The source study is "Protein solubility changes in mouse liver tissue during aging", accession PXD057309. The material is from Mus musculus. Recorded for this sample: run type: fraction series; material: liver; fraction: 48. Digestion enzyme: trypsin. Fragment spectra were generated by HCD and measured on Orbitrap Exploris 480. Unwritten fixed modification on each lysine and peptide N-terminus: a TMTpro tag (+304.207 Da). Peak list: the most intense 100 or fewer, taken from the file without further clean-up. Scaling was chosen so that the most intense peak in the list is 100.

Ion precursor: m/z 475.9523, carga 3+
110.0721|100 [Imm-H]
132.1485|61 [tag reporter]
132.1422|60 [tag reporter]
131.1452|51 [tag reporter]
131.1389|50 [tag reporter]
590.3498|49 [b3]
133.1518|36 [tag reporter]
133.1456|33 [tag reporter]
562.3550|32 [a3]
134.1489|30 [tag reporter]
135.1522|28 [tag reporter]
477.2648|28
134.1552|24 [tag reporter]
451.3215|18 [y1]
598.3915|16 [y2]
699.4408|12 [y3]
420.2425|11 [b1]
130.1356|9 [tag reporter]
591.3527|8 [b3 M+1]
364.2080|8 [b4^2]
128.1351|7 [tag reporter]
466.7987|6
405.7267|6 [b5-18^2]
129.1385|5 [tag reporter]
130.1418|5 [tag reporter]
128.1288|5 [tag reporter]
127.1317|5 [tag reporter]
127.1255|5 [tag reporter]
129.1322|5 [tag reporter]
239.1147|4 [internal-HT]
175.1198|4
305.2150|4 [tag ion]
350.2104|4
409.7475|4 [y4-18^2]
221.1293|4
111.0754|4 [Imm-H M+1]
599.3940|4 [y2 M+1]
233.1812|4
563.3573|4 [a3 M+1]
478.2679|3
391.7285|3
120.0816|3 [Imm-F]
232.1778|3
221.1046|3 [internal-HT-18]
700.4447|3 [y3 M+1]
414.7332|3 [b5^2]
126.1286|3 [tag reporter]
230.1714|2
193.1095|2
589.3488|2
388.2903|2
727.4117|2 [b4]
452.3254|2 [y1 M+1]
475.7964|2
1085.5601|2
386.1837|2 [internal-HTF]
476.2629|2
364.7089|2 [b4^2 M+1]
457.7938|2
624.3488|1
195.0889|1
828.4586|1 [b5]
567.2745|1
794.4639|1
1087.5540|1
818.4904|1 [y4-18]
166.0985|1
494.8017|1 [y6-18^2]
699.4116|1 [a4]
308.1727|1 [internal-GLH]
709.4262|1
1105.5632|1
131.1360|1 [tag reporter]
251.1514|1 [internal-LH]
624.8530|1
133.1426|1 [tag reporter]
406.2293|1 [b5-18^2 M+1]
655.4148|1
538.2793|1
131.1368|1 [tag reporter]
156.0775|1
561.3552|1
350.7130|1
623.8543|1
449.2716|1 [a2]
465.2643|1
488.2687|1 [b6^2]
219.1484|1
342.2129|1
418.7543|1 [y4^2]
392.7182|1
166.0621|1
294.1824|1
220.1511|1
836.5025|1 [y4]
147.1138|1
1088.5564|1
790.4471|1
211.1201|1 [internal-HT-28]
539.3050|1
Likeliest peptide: DGLHTFK, 0.99
Formula: C53[13C]14H106N12[15N]4O17
Error: +5.4 ppm
Share of listed intensity explained: 88%
Backbone bonds with an ion: 5 of 6
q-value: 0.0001
Precursor neutral mass: 1424.835 Da